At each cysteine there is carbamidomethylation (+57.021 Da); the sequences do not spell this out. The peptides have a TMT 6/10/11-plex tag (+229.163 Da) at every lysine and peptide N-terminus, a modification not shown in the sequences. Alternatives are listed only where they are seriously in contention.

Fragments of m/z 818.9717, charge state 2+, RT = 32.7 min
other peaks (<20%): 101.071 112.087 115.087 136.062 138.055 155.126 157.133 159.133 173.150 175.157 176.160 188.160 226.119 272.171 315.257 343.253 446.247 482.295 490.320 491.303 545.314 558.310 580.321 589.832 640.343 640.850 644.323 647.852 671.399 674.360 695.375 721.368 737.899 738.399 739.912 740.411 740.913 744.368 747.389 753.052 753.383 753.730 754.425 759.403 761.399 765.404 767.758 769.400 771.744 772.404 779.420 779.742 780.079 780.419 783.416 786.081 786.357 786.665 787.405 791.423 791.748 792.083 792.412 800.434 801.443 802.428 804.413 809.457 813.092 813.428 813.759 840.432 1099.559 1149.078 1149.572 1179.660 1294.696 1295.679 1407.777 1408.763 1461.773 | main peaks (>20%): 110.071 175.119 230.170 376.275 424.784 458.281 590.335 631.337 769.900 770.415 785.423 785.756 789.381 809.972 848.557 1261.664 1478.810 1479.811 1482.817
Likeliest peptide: LDSEDKDK [very high]
Mods: only the fixed ones | Mass error: +0.0 ppm | Share of listed intensity explained: 35% | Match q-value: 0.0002 | Residues whose order the peaks leave open: none
Peak labels: whole tag (230.170), a1+ (315.257), b1+ (343.253), y1+ (376.275), b2+ (458.281), y4++ (482.295), y2+ (491.303), b3+ (545.314), y6++ (590.335), b7++ (631.337), y7++ (647.852), b4+ (674.360), b5+ (789.381), prec-H2O++ (809.972), y3+ (848.557), y6+ (1179.660), b7+ (1261.664), y7+ (1294.696)

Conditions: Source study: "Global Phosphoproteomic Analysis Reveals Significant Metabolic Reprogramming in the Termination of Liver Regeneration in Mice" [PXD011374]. Species: Mus musculus. The sample: material: liver; extract: phosphopeptides (IMAC enrichment). The proteins had been digested by trypsin. Instrument: Q Exactive Plus (fragmentation by HCD).